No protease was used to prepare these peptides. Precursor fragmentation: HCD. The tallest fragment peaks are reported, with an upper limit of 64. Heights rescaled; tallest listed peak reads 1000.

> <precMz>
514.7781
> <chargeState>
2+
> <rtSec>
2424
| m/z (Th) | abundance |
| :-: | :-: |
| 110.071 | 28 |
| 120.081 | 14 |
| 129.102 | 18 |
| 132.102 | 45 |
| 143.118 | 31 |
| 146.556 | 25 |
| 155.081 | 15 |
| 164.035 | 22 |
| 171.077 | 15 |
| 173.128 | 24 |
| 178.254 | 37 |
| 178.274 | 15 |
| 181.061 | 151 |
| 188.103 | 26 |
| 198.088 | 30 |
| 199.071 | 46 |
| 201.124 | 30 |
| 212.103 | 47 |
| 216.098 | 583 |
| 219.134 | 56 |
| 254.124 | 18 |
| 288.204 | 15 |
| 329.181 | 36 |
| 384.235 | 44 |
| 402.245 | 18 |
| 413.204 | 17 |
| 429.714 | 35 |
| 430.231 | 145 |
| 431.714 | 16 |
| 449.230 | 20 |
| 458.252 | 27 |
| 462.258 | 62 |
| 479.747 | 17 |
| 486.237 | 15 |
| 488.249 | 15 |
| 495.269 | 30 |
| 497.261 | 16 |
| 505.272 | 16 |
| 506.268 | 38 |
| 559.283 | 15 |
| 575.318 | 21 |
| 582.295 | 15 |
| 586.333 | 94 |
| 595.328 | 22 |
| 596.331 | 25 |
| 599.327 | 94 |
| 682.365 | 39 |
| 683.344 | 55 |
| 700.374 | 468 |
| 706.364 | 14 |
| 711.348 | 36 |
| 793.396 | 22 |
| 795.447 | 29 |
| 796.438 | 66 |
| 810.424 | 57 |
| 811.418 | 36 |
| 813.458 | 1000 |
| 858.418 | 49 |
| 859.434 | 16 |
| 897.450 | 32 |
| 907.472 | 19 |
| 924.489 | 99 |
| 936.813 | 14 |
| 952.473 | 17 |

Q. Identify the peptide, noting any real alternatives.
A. SQLNRPNSL (confidence 0.99)

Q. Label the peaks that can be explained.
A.
y7 813.46
b2 216.10
y6 700.37
y4 430.23
y8-NH3 924.49
y5 586.33
b5 599.33
y7-NH3 796.44
y8-H2O^2+ 462.26
b7 810.42
y2 219.13
y6-NH3 683.34
internal-PN 212.10
b2-NH3 199.07
y1 132.10
internal-LNR 384.24
y6-H2O 682.37
precursor-NH3^2+ 506.27
b3 329.18
b8 897.45
y2-H2O 201.12
b2-H2O 198.09
y7-H2O 795.45
a2 188.10
b7-NH3 793.40
b8^2+ 449.23
y4-NH3 413.20
b5-NH3 582.30

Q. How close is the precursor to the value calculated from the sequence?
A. The deviation from the calculated m/z of 514.7778 is +0.6 ppm.

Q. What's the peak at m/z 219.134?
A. m/z 219.134 = y2; the last 2 residues (SL), charge 1+.